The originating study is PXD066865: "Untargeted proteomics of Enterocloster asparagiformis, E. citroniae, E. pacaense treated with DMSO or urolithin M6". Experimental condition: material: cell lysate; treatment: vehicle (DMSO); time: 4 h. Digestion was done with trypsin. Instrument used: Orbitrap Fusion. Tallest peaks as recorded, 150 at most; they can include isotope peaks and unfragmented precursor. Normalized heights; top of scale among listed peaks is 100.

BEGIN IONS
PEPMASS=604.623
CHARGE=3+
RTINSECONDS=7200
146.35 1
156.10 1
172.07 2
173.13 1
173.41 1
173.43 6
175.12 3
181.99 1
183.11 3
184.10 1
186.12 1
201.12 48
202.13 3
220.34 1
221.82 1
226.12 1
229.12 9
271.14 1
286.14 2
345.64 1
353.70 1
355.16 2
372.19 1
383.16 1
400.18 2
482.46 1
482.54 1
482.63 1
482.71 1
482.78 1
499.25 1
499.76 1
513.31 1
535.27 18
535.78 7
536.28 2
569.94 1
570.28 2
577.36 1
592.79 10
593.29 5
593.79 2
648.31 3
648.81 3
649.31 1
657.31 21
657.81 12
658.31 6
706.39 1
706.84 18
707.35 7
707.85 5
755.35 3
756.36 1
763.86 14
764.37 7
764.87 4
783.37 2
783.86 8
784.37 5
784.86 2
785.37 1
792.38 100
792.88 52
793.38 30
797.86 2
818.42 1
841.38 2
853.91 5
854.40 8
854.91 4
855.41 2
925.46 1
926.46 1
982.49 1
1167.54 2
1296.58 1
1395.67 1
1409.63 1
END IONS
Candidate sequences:
1) DLGNVEDAYEEVFRR	0.99
Mods: none; Elemental formula: C78H118N22O28; Theoretical neutral mass: 1810.8486 Da; Matched intensity: 87%; Cleavages seen: 10 of 14; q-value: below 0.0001; Source protein: Phosphoribosylaminoimidazole-succinocarboxamide synthase (purC, A0ABV1DBD9); Location: 217-231
Fragment assignments:
mz,ion
172.07,internal-GN
175.12,y(1)
201.12,a(2)
202.13,a(2) 13C
229.12,b(2)
271.14,internal-GNV
286.14,b(3)
353.70,y(5) 2+
372.19,a(4)
383.16,b(4)-NH3
400.18,b(4)
499.25,b(5)
499.76,y(7) 2+
535.27,y(8) 2+
535.78,y(8) 2+ 13C
536.28,y(8) 2+ 13C2
577.36,y(4)
592.79,y(9) 2+
593.29,y(9) 2+ 13C
593.79,y(9) 2+ 13C2
648.31,y(10)-H2O 2+
648.81,y(10)-H2O 2+ 13C
657.31,y(10) 2+
657.81,y(10) 2+ 13C
658.31,y(10) 2+ 13C2
706.84,y(11) 2+
707.35,y(11) 2+ 13C
707.85,y(11) 2+ 13C2
755.35,y(12)-NH3 2+
763.86,y(12) 2+
764.37,y(12) 2+ 13C
764.87,y(12) 2+ 13C2
783.37,y(13)-H2O 2+
783.86,y(13)-NH3 2+
784.37,y(13)-NH3 2+ 13C
792.38,y(13) 2+
792.88,y(13) 2+ 13C
793.38,y(13) 2+ 13C2
818.42,y(6)-NH3
1167.54,y(9)-NH3
1296.58,y(10)-NH3